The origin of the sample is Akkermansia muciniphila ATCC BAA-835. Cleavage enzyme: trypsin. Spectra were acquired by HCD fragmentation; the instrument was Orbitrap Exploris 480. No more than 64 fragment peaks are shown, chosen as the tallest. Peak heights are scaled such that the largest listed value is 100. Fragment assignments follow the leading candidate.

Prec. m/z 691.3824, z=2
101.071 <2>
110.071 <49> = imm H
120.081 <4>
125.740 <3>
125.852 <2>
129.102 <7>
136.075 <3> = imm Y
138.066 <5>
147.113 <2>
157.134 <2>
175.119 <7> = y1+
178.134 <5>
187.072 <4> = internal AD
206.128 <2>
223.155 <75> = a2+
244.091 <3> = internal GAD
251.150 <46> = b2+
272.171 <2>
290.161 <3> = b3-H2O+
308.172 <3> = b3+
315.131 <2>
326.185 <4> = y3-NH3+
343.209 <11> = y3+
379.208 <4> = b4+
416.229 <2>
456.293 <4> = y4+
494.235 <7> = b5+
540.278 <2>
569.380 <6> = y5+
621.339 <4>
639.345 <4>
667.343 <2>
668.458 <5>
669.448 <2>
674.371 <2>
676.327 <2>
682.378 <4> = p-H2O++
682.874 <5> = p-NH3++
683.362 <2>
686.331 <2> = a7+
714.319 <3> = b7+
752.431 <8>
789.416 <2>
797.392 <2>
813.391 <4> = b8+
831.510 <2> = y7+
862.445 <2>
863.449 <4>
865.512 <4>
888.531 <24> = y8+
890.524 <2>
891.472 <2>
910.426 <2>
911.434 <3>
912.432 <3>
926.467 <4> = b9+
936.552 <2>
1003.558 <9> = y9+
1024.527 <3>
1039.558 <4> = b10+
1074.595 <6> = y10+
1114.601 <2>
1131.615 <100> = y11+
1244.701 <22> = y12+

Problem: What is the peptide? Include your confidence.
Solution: HIGADGYVLLPAR
Assignment confidence: 0.99
Other candidates: none in contention

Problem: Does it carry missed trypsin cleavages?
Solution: Count: 0.